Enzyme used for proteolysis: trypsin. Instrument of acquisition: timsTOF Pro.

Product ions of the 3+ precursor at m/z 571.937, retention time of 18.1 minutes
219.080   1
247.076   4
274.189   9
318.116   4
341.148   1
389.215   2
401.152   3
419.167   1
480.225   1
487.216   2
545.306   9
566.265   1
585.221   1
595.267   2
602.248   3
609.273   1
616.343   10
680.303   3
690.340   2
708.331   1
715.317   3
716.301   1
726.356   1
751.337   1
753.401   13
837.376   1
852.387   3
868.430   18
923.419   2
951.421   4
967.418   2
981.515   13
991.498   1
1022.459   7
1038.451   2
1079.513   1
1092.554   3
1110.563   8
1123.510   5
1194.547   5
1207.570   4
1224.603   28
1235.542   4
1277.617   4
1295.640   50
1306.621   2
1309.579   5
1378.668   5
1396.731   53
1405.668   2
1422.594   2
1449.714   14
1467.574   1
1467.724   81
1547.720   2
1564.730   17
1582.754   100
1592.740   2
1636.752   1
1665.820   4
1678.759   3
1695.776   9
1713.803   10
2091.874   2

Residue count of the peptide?
Residue count: 16.

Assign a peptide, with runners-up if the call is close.
MDATANEIDHAGVDVR
ID confidence: 0.99

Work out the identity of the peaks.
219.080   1 [a2]
247.076   4 [b2]
274.189   9 [y2]
318.116   4 [b3]
341.148   1 [?]
389.215   2 [y3]
401.152   3 [b4-H2O]
419.167   1 [?]
480.225   1 [?]
487.216   2 [?]
545.306   9 [y5]
566.265   1 [p-NH3^3+]
585.221   1 [?]
595.267   2 [?]
602.248   3 [?]
609.273   1 [?]
616.343   10 [y6]
680.303   3 [?]
690.340   2 [y13-NH3^2+]
708.331   1 [?]
715.317   3 [?]
716.301   1 [?]
726.356   1 [?]
751.337   1 [?]
753.401   13 [y7]
837.376   1 [?]
852.387   3 [?]
868.430   18 [y8]
923.419   2 [?]
951.421   4 [?]
967.418   2 [?]
981.515   13 [y9]
991.498   1 [?]
1022.459   7 [?]
1038.451   2 [?]
1079.513   1 [?]
1092.554   3 [y10-H2O]
1110.563   8 [y10]
1123.510   5 [?]
1194.547   5 [?]
1207.570   4 [y11-NH3]
1224.603   28 [y11]
1235.542   4 [?]
1277.617   4 [?]
1295.640   50 [y12]
1306.621   2 [?]
1309.579   5 [?]
1378.668   5 [y13-H2O]
1396.731   53 [?]
1405.668   2 [?]
1422.594   2 [b14-H2O]
1449.714   14 [y14-H2O]
1467.574   1 [?]
1467.724   81 [y14]
1547.720   2 [?]
1564.730   17 [y15-H2O]
1582.754   100 [y15]
1592.740   2 [?]
1636.752   1 [?]
1665.820   4 [?]
1678.759   3 [?]
1695.776   9 [?]
1713.803   10 [p]
2091.874   2 [?]

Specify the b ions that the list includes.
b2 and b3.

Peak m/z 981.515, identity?
Ion y9 is the peak at m/z 981.515: the last 9 residues (IDHAGVDVR), charge 1+.

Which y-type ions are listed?
y2, y3, y5, y6, y7, y8, y9, y10, y11, y12, y14 and y15.